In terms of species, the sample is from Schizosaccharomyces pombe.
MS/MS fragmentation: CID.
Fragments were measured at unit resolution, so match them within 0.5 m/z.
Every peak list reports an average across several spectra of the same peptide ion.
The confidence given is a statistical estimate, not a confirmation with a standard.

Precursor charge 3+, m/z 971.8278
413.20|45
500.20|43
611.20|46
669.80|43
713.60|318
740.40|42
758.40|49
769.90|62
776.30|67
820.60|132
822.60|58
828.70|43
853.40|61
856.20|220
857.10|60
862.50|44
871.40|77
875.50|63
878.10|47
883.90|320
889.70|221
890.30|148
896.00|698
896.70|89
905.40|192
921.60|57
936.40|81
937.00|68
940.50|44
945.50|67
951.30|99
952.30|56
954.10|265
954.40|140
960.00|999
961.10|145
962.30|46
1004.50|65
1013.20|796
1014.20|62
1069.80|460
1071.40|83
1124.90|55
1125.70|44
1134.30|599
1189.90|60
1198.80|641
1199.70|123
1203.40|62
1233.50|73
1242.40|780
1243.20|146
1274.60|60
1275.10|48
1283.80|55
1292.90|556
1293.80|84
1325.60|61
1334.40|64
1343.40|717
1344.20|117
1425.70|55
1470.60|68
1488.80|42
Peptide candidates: {"DITTSEEISQVATISANGDTHIGELLAK": "90%"}
Chemical formula: C123H205N33O48; Share of listed intensity explained: 60%; Cleavages seen: 12 of 27; Protein: Heat shock protein 60, mitochondrial (hsp60, Q09864); Protein positions: 168-195; Protein's organism: Schizosaccharomyces pombe
Fragment annotation:
413.20|45 = b4-H2O
500.20|43 = b5-H2O
611.20|46 = ?
669.80|43 = ?
713.60|318 = y14^2+ or y21^3+
740.40|42 = ?
758.40|49 = b7-H2O
769.90|62 = y15^2+
776.30|67 = b7
820.60|132 = y16^2+
822.60|58 = ?
828.70|43 = ?
853.40|61 = ?
856.20|220 = y17^2+
857.10|60 = ?
862.50|44 = ?
871.40|77 = b8-H2O
875.50|63 = ?
878.10|47 = ?
883.90|320 = ?
889.70|221 = ?
890.30|148 = ?
896.00|698 = y26^3+
896.70|89 = y18-H2O^2+
905.40|192 = y18^2+
921.60|57 = ?
936.40|81 = ?
937.00|68 = ?
940.50|44 = ?
945.50|67 = ?
951.30|99 = ?
952.30|56 = ?
954.10|265 = ?
954.40|140 = ?
960.00|999 = ?
961.10|145 = ?
962.30|46 = ?
1004.50|65 = ?
1013.20|796 = y20^2+
1014.20|62 = ?
1069.80|460 = y21^2+
1071.40|83 = ?
1124.90|55 = ?
1125.70|44 = ?
1134.30|599 = y22^2+
1189.90|60 = ?
1198.80|641 = y23^2+
1199.70|123 = ?
1203.40|62 = b11
1233.50|73 = ?
1242.40|780 = y24^2+
1243.20|146 = ?
1274.60|60 = b12
1275.10|48 = ?
1283.80|55 = ?
1292.90|556 = y25^2+
1293.80|84 = ?
1325.60|61 = ?
1334.40|64 = ?
1343.40|717 = y26^2+
1344.20|117 = ?
1425.70|55 = y14
1470.60|68 = ?
1488.80|42 = b14